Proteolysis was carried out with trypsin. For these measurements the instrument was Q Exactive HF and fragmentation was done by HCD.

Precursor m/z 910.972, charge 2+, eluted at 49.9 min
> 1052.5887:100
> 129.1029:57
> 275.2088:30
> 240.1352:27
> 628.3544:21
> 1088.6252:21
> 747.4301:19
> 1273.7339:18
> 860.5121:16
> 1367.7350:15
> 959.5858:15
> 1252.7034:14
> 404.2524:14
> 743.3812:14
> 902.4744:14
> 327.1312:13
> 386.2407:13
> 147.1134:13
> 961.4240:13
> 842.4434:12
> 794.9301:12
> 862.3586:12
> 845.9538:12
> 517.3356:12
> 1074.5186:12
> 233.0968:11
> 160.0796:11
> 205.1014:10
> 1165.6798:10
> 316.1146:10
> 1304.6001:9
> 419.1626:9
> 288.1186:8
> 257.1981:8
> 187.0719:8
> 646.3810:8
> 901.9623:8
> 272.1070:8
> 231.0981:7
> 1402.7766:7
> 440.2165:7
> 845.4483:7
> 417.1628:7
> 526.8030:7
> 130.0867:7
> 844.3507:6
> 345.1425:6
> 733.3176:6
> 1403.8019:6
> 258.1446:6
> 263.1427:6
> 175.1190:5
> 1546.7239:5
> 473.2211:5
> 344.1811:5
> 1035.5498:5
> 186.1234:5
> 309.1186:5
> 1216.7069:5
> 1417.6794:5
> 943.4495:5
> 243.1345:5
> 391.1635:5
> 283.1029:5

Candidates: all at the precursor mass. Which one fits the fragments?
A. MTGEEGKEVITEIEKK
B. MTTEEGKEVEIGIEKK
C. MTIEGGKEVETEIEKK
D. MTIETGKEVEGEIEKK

Which one? A, MTGEEGKEVITEIEKK.

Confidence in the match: 99%
Assigned peaks:
y1-H2O	129.1029
y1-NH3	130.0867
y1	147.1134
internal GK	186.1234
internal GE	187.0719
a2	205.1014
internal TE	231.0981
b2	233.0968
internal KE-H2O	240.1352
internal EI	243.1345
y2-H2O	257.1981
internal KE	258.1446
b3-H2O	272.1070
y2	275.2088
internal TGE	288.1186
internal GEE	316.1146
internal ITE	344.1811
y3-H2O	386.2407
a4	391.1635
y3	404.2524
internal TGEE	417.1628
b4	419.1626
y4	517.3356
y5-H2O	628.3544
y5	646.3810
b7	733.3176
y6	747.4301
y14^2	794.9301
b8-H2O	844.3507
y15^2	845.4483
y15^2 13C	845.9538
y7	860.5121
b8	862.3586
precursor-H2O^2	901.9623
y8	959.5858
b9	961.4240
b10	1074.5186
y9	1088.6252
y10	1216.7069
y11	1273.7339
b12	1304.6001
y12	1402.7766
b13	1417.6794
b14	1546.7239